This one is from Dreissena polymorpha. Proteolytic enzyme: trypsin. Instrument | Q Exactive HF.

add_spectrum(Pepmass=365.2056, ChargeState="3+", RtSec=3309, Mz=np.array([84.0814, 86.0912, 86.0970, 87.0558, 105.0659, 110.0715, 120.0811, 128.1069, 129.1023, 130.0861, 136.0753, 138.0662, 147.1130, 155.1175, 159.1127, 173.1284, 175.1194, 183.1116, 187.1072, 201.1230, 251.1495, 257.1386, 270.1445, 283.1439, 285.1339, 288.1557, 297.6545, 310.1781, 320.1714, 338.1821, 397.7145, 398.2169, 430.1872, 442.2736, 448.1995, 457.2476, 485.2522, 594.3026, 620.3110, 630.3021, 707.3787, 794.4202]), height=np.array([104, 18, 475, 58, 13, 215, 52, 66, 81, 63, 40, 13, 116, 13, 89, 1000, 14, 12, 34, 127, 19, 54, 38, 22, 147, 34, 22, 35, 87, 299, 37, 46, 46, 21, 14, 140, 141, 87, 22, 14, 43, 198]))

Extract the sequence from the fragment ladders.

Neutral mass 1092.595 Da (precursor m/z 365.2056, 3+).

The y ladder begins at 19.018 (water plus a proton) and is read from the C-terminus:
y1 147.1130: +128.0952 = K
y2 310.1781: +163.0651 = Y
y3 457.2476: +147.0695 = F
y4 594.3026: +137.0550 = H
y5 707.3787: +113.0761 = L/I
y6 794.4202: +87.0415 = S
Spacing between the final y ion and MH+: 299.18 = a gap that could be L/I + W

Putting the steps together: [gap 299.18]SLHFYK. This is not a full sequence. Leu and Ile weigh the same, so both are written L.

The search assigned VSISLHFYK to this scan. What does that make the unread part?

Gap 299.18 -> VSI (299.185)
The whole peptide comes to 1092.597 Da, against 1092.595 measured.

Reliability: high, 99%
Ion assignments: y1 = 147.1130; y2 = 310.1781; y3 = 457.2476; y4 = 594.3026; y4 2+ = 297.6545; y5 = 707.3787; y6 = 794.4202; y6 2+ = 397.7145; b2 = 187.1072; y1-H2O = 129.1023; y1-NH3 = 130.0861; a2 = 159.1127; internal-SIS-H2O = 270.1445; internal-SIS = 288.1557; internal-SLH-H2O = 320.1714; internal-SLH = 338.1821; internal-LHF = 398.2169; internal-HFY = 448.1995; internal-SLHF = 485.2522; imm(K-NH3) = 84.0814; imm(L/I) = 86.0970; imm(H) = 110.0715; imm(F) = 120.0811; imm(Y) = 136.0753